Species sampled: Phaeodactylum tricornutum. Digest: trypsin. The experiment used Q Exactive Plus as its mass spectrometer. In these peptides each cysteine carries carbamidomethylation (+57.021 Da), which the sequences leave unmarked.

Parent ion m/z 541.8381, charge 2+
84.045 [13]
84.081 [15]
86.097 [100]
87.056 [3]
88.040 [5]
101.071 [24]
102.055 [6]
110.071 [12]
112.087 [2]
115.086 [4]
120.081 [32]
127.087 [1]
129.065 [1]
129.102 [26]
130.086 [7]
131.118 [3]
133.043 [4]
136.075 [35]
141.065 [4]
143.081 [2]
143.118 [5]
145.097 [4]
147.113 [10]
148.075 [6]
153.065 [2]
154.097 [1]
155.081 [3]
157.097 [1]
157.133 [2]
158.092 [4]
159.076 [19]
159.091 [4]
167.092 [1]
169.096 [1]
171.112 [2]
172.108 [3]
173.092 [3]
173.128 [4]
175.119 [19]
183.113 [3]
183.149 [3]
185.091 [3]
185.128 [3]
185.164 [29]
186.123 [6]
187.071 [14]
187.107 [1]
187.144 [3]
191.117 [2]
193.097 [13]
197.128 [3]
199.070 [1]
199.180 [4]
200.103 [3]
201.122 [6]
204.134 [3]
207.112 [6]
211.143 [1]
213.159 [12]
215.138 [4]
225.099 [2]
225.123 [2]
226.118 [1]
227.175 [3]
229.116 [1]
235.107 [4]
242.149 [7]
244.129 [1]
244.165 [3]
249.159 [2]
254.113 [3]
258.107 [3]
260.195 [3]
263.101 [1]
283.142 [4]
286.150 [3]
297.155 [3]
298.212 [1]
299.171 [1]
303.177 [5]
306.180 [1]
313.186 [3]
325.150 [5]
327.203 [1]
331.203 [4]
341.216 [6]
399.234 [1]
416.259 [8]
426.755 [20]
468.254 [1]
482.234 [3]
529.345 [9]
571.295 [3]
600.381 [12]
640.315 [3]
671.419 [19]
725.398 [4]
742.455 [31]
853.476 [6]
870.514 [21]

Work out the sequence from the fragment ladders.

Precursor m/z = 541.8381, charge = 2+, neutral mass = 1081.662 Da.

y series (read from the C-terminus; start 19.018, water plus a proton):
y1 175.119: +156.101 = R
y2 303.177: +128.058 = Q
y3 416.259: +113.082 = L/I
y4 529.345: +113.086 = L/I
y5 600.381: +71.036 = A
y6 671.419: +71.038 = A
y7 742.455: +71.036 = A
y8 870.514: +128.059 = Q
From the last y ion to the intact peptide (MH+): 212.15 = tentatively L/I + V, order unknown

b series (read from the N-terminus; start 1.007, a proton):
b2 213.159: +212.152 = tentatively L/I + V, order unknown
b3 341.216: +128.057 = Q

What the steps support is {212.152}QAAALLQR; they leave the rest open. I and L are not distinguished.

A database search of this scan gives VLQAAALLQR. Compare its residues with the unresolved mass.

VL accounts for the 212.152 gap (calc. 212.152).
Its calculated mass is 1081.661 Da, and the precursor gives 1081.662.

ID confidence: almost certain
Peaks accounted for:
- 84.045: imm. Q-NH3
- 86.097: imm. L/I
- 101.071: imm. Q
- 112.087: imm. R-NH3
- 158.092: y1-NH3
- 175.119: y1
- 185.164: a2
- 213.159: b2
- 286.150: y2-NH3
- 298.212: internal ALL
- 303.177: y2
- 313.186: internal LQA
- 327.203: internal AAAL
- 341.216: b3
- 399.234: y3-NH3
- 416.259: y3
- 529.345: y4
- 600.381: y5
- 671.419: y6
- 742.455: y7
- 870.514: y8